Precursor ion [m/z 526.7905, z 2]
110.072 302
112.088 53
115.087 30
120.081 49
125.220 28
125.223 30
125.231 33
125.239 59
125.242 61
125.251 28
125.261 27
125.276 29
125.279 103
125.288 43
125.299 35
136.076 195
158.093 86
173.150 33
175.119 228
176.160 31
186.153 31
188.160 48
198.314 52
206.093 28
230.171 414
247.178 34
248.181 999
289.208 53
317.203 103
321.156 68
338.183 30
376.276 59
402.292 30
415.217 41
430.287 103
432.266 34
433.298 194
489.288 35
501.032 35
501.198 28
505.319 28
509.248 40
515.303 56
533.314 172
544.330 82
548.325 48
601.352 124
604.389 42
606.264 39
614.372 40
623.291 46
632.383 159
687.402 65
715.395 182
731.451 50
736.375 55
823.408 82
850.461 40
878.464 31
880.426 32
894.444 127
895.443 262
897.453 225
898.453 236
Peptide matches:
* (tmt)-SLNGNYR [99%]
PTMs: a TMT 6/10/11-plex tag on the N-terminus
Elemental formula: C42[13C]4H74N13[15N]O14
Intensity explained: 34%
Bonds covered: 6 of 6
Taxon: Gadus morhua
Neutral mass: 1051.566 Da
Order not shown by the fragments: none
What each peak is: {"imm. R-NH3": 112.088, "imm. Y": 136.076, "y1-NH3": 158.093, "y1": 175.119, "cleaved tag": 230.171, "a1": 289.208, "b1": 317.203, "y2-NH3": 321.156, "y2": 338.183, "a2": 402.292, "b2": 430.287, "y4": 509.248, "b3": 544.330, "b4": 601.352, "y5-NH3": 606.264, "y5": 623.291, "a5": 687.402, "b5": 715.395, "y6": 736.375, "a6": 850.461, "b6": 878.464}

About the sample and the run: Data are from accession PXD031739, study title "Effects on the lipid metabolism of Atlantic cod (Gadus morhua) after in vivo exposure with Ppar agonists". Taxon: Gadus morhua. Experimental condition: material: liver. The protein sample was treated with trypsin for digestion. For these measurements the instrument was Q Exactive and fragmentation was done by HCD.